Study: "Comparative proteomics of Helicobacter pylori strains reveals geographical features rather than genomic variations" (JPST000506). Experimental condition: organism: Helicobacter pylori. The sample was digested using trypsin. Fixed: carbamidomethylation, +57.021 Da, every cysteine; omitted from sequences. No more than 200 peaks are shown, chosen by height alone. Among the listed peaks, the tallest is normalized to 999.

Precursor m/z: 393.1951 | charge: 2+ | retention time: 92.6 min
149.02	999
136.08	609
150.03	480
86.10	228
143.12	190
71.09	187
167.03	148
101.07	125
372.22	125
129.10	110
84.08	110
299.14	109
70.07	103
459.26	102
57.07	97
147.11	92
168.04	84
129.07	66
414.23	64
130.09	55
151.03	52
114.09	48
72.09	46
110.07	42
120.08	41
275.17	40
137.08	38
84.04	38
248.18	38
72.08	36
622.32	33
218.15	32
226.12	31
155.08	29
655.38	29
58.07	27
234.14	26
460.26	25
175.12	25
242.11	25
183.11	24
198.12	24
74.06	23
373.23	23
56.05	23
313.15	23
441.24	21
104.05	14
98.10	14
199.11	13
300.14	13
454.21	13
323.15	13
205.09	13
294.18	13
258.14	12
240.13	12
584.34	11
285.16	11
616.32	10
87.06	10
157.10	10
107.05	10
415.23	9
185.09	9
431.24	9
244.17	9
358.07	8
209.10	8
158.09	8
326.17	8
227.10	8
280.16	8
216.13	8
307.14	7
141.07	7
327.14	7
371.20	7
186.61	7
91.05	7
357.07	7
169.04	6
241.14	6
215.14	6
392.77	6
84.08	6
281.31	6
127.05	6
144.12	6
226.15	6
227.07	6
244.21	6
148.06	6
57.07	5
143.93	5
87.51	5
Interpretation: YYSPGAK, confident, 99%
Modifications: none; Precursor error: +0.1 ppm
Ion assignments: 70.07 immonium P, 84.08 immonium K-17, 129.10 y1-18, 130.09 y1-17, 136.08 immonium Y, 137.08 immonium Y M+1, 147.11 y1, 186.61 y4^2+, 218.15 y2, 226.12 int. PGA, 242.11 int. SPG, 258.14 y3-17, 275.17 y3, 299.14 a2, 300.14 a2 M+1, 313.15 int. SPGA, 327.14 b2, 372.22 y4, 373.23 y4 M+1, 441.24 y5-18, 459.26 y5, 460.26 y5 M+1, 622.32 y6